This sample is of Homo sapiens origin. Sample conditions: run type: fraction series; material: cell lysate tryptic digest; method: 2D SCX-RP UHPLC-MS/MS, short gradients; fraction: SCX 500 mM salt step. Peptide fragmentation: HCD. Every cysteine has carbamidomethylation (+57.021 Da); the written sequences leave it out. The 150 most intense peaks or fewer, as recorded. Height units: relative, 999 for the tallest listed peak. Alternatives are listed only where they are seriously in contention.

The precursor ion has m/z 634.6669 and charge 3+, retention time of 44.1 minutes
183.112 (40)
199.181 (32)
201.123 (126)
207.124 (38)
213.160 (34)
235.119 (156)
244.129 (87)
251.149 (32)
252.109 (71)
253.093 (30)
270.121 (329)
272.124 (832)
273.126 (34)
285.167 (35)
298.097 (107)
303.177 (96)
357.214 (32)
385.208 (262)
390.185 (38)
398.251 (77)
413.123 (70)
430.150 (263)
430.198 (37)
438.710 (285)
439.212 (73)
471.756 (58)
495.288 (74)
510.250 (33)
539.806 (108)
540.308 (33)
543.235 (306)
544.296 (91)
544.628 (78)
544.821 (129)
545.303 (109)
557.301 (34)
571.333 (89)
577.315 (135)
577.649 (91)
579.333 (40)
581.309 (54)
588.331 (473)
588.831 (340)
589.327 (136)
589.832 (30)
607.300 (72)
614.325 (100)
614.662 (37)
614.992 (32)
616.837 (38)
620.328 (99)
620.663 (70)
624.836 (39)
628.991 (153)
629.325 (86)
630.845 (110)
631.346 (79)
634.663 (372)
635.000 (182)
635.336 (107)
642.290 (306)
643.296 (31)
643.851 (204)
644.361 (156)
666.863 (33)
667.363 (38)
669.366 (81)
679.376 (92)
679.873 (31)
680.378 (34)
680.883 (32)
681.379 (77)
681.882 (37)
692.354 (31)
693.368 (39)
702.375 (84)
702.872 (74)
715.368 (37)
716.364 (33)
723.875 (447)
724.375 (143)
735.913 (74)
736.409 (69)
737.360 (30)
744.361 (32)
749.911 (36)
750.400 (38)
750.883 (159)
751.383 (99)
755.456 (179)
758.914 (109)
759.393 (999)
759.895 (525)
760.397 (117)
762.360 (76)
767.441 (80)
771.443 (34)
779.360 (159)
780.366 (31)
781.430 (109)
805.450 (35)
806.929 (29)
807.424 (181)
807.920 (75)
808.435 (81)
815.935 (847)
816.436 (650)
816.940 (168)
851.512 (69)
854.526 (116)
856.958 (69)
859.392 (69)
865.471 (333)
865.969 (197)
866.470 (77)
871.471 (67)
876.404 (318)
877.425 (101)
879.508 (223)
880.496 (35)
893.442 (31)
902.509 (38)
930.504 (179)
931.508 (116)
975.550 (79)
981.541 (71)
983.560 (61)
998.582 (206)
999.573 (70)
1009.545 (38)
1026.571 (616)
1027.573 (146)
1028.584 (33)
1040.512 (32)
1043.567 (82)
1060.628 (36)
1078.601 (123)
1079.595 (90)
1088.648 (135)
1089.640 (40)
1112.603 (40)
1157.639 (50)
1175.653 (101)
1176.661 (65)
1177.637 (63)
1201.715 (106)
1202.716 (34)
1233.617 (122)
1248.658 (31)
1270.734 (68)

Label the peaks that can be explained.
  759.393 y13 2+
  815.935 y14 2+
  272.124 b2
  816.436 y14 2+ M+1
  1026.571 b9
  759.895 y13 2+ M+1
  723.875 y12 2+
  634.663 precursor 3+
  865.471 y15 2+
  270.121 y2
  543.235 y4
  438.710 y7 2+
  430.150 y3
  385.208 b3
  879.508 b8
  998.582 a9
  865.969 y15 2+ M+1
  635.000 precursor 3+ M+1
  807.424 y14-NH3 2+
  816.940 y14 2+ M+2
  750.883 y13-NH3 2+
  779.360 y6
  235.119 internal PH
  628.991 precursor-NH3 3+
  1027.573 b9 M+1
  724.375 y12 2+ M+1
  577.315 y15 3+
  1233.617 y10
  760.397 y13 2+ M+2
  630.845 b11 2+
  298.097 internal CH
  635.336 precursor 3+ M+2
  751.383 y13-NH3 2+ M+1
  577.649 y15 3+ M+1
  544.296 y14 3+
  244.129 a2
  629.325 precursor-NH3 3+ M+1
  669.366 b6
  631.346 b11 2+ M+1
  544.628 y14 3+ M+1
  866.470 y15 2+ M+2
  398.251 internal LAGR
  807.920 y14-NH3 2+ M+1
  439.212 y7 2+ M+1
  607.300 internal PHVLC
  252.109 y2-H2O
  413.123 y3-NH3
  851.512 a8
  859.392 y7-NH3
  856.958 y15-NH3 2+
  390.185 y6 2+
  1009.545 b9-NH3
  207.124 internal PH-CO
  430.198 y7-NH3 2+
  715.368 y12-NH3 2+
  285.167 internal AGR
  213.160 internal VL
  273.126 b2 M+1
  1028.584 b9 M+2
  510.250 internal HVLC
  744.361 internal PHVLCH
  357.214 a3
  780.366 y6 M+1
  253.093 y2-NH3

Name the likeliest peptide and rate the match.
{"[Carbamyl]-EVLAGRPLFPHVLCHN": "almost certain"}